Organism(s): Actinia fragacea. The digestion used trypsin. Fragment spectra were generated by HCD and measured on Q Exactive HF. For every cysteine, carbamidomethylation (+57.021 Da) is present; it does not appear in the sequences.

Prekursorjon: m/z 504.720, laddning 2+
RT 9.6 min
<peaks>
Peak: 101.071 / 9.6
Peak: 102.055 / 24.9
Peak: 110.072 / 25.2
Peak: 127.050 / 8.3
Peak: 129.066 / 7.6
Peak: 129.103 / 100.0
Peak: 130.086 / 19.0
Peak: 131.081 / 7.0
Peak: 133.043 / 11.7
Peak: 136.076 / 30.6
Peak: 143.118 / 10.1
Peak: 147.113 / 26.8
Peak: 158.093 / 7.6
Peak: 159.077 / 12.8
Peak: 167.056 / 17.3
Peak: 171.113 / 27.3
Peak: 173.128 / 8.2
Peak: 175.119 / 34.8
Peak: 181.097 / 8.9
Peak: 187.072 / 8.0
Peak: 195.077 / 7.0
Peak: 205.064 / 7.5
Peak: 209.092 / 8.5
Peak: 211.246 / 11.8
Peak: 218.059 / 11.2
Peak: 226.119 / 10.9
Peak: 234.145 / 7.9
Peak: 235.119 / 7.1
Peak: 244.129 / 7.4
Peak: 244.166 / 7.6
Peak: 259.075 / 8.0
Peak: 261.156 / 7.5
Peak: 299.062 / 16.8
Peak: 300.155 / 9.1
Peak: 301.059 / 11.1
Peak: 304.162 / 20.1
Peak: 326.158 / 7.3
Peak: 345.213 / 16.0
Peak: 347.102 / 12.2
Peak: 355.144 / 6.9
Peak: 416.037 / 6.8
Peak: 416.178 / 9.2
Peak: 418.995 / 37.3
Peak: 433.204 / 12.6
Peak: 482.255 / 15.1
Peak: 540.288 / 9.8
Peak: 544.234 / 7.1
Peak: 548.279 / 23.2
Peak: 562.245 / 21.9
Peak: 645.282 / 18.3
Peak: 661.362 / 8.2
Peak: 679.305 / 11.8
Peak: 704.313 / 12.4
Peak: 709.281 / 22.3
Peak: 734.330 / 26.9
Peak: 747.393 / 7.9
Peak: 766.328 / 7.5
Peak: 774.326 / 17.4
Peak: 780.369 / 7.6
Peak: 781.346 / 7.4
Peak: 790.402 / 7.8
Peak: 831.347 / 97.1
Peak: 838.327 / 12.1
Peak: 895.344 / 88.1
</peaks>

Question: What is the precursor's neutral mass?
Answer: (m/z − 1.00728) × 2 = 1007.425 Da.

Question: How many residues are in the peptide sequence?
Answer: Residue count: 8.

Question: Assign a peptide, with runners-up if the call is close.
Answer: IGEM[+15.9949]EEER, near certain, 99%

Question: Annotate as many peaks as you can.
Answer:
- y1, 175.12
- y2, 304.16
- y3, 433.20
- y4, 562.25
- y5, 709.28
- y5^2, 355.14
- y6, 838.33
- y7, 895.34
- b2, 171.11
- b3, 300.16
- y1-17, 158.09
- y3-17, 416.18
- y4-18, 544.23
- y5-64, 645.28
- y6-64, 774.33
- y7-64, 831.35
- a2, 143.12
- immonium E, 102.06